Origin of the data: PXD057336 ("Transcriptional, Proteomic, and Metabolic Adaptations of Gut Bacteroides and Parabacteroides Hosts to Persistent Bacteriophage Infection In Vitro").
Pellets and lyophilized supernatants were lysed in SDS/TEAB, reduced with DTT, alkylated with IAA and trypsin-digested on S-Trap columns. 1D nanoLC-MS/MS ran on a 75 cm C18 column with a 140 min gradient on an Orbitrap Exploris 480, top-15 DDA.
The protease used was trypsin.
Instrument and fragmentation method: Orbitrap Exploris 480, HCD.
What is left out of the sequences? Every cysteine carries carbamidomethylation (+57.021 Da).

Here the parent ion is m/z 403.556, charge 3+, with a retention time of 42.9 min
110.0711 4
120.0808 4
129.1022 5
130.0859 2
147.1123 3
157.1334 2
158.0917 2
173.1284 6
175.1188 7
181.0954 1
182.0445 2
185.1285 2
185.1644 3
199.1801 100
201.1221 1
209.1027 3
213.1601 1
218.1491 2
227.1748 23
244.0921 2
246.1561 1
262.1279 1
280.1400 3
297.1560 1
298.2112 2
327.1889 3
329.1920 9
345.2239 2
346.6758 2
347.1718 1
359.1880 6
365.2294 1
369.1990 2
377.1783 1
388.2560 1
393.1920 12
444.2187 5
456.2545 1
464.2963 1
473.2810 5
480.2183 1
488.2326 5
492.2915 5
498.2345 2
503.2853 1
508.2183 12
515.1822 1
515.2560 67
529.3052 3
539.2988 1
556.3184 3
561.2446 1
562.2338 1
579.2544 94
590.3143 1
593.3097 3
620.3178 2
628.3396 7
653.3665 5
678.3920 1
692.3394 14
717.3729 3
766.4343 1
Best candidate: HAALVPM[Oxidation]QVAR
Estimated confidence: highly likely, 90%
PTMs: oxidation on M7
Molecular formula: C52H89N17O14S
Theoretical neutral mass: 1207.6496 Da
Intensity explained: 11%
Backbone bonds with an ion: 8 of 10
Order not shown by the fragments: H1-A2, L4-V5
Assigned peaks: 110.07 = imm H, 158.09 = y1-NH3, 175.12 = y1, 209.10 = b2, 246.16 = y2, 262.13 = b3-H2O, 280.14 = b3, 327.19 = y6-CH4SO^2+, 345.22 = y3, 359.19 = y6^2+, 456.25 = y4-NH3, 464.30 = a5, 473.28 = y4, 492.29 = b5, 556.32 = y5-CH4SO, 620.32 = y5, 717.37 = y6
Probable second peptide in the scan: LIADAM[Oxidation]R (2+), giving 227.17 = b2, 298.21 = b3, 393.19 = y3, 508.22 = y4, 579.25 = y5, 692.34 = y6